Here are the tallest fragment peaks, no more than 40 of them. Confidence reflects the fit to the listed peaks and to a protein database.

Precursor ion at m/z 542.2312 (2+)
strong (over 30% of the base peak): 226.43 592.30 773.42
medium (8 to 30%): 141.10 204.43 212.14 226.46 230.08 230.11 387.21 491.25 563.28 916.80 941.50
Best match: GGDC[Methylthio]LTSQTR
Estimated confidence: fairly high
PTMs: methylthio (MMTS) blocking on C4
Molecular formula: C40H70N14O17S2
Mass error: -0.6 ppm
Backbone bonds with an ion: 3 of 9
From protein: DnaJ homolog subfamily C member 10 (DNAJC10, Q8IXB1)
Residues: 267-276
Protein's organism: Homo sapiens
Labelled peaks:
491.25: y(4)
592.30: y(5) +T
230.08: b(3) +GGD

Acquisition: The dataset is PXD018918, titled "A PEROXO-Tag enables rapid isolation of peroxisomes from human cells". The specimen is from Homo sapiens. The sample: strain: HEK293T; material: whole-cell lysate; extract: none (whole-cell digest); pool: Control-PEROXO and HA-PEROXO cells combined, high pH fractionated. The sample was digested using trypsin. Which instrument? Q Exactive HF-X.